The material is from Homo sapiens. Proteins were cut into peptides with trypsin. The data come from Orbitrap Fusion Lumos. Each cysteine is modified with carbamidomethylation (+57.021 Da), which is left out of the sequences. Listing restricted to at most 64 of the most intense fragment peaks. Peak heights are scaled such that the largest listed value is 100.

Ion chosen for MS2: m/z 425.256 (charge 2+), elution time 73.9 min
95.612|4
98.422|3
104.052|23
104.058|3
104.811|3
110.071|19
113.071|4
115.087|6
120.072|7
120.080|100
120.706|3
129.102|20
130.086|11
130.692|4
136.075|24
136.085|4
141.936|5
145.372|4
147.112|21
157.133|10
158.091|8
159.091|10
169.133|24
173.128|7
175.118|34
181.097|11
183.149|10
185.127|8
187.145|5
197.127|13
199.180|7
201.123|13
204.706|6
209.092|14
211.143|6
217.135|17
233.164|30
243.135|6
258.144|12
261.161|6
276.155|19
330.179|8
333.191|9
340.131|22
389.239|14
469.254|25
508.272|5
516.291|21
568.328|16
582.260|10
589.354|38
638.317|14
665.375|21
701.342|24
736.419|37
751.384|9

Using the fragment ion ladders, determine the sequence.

In neutral form, the 2+ precursor at m/z 425.256 has a mass of 848.497 Da.

Series: y; read from: C-terminus; start: water plus a proton (19.018):
y1 147.112: +128.094 = K
y2 276.155: +129.043 = E
y3 389.239: +113.084 = L/I
y5 589.354: +200.115 = a gap that fits L/I + S, or T + V (order open)
y6 736.419: +147.065 = F
From: last y ion; to: whole peptide (MH+); difference: 113.09 = L/I

Sequence with mass gaps: LF(200.115 Da)LEK. Leu and Ile weigh the same, so both are written L.

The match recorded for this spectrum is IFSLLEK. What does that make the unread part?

200.115: SL, 200.116 by calculation
The peptide's calculated mass is 848.501 Da.

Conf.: very likely
Explained peaks: 120.080 is imm F | 129.102 is y1-H2O | 130.086 is y1-NH3 | 147.112 is y1 | 233.164 is a2 | 258.144 is y2-H2O | 261.161 is b2 | 276.155 is y2 | 330.179 is b3-H2O | 389.239 is y3 | 589.354 is y5 | 736.419 is y6